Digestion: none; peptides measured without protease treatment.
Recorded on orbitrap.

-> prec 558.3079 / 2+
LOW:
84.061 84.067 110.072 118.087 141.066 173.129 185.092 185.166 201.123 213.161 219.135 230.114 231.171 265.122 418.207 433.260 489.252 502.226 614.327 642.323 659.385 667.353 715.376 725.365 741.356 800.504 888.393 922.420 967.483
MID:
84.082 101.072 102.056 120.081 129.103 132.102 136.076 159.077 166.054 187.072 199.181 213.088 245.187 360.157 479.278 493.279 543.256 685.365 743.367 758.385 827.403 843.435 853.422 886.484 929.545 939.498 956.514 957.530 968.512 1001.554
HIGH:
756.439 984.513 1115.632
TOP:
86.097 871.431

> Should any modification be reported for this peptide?
Modifications to report: none.

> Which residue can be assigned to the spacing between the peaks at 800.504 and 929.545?
For a gap of 129.041, the match is glutamate (E), with residue mass 129.043.

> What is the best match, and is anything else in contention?
#1 GEEARVTQLI [firm]

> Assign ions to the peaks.
imm(L/I) = 86.097, imm(Q) = 101.072, imm(E) = 102.056, y1 = 132.102, a2 = 159.077, internal VT-28 = 173.129, b2 = 187.072, internal VT = 201.123, internal TQ = 230.114, y2 = 245.187, b5 = 543.256, a6 = 614.327, b6 = 642.323, a7 = 715.376, b7-18 = 725.365, b7 = 743.367, y7 = 800.504, a8 = 843.435, b8-18 = 853.422, b8 = 871.431, y8 = 929.545, a9 = 956.514, b9-17 = 967.483, b9 = 984.513

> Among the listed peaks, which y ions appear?
y1, y2, y7 and y8.

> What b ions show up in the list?
b2, b5, b6, b7, b8 and b9.

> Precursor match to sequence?
From the calculated m/z, 558.3064, an error of +2.7 ppm follows.